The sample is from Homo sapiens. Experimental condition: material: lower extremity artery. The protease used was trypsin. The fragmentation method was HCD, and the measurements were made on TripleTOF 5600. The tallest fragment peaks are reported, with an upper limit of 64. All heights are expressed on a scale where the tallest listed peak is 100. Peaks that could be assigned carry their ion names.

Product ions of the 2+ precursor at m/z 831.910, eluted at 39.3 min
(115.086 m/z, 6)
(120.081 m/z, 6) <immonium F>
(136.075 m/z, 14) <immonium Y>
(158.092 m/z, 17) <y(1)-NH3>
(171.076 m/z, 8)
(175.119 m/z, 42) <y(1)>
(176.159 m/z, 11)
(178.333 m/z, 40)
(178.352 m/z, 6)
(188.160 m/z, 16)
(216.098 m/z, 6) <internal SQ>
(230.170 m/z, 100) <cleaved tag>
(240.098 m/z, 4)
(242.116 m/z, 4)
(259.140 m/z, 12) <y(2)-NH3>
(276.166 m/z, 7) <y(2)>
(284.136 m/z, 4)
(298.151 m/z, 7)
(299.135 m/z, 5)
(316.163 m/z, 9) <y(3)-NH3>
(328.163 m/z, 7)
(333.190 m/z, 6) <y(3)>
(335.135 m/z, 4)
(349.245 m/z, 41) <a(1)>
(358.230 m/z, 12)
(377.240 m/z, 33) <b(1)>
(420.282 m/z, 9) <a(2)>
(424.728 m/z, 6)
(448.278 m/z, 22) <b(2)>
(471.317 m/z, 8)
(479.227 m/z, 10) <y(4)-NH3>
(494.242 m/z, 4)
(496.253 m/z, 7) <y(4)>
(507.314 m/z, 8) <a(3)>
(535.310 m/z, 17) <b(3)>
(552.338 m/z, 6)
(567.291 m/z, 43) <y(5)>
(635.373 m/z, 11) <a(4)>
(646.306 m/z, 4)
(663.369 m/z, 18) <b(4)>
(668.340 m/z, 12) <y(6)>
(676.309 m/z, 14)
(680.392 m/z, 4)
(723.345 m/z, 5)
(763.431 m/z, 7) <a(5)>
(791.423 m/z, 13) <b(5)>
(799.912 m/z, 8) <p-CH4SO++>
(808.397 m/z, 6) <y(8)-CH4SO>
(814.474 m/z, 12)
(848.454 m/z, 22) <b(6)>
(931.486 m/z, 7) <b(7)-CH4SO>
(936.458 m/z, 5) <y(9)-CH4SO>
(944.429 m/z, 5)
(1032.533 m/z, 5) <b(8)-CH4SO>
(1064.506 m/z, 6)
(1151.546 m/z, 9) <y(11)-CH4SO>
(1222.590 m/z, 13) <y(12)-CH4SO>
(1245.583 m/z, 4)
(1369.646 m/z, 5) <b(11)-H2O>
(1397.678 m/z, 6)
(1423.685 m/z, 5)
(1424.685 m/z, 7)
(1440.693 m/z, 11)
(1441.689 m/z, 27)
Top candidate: [TMT6plex]-FASQQGM[Oxidation]TAYGTR
Assignment confidence: confident, 99%
PTMs: a TMT 6/10/11-plex tag on the N-terminus and oxidation on M7
Formula: C68[13C]4H112N19[15N]O23S
Calculated mass: 1661.8034 Da
Bond coverage: 12 of 12
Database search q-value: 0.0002
Source protein: Calponin-1 (CNN1, P51911)
Neutral mass: 1661.805 Da
Order taken from the database: none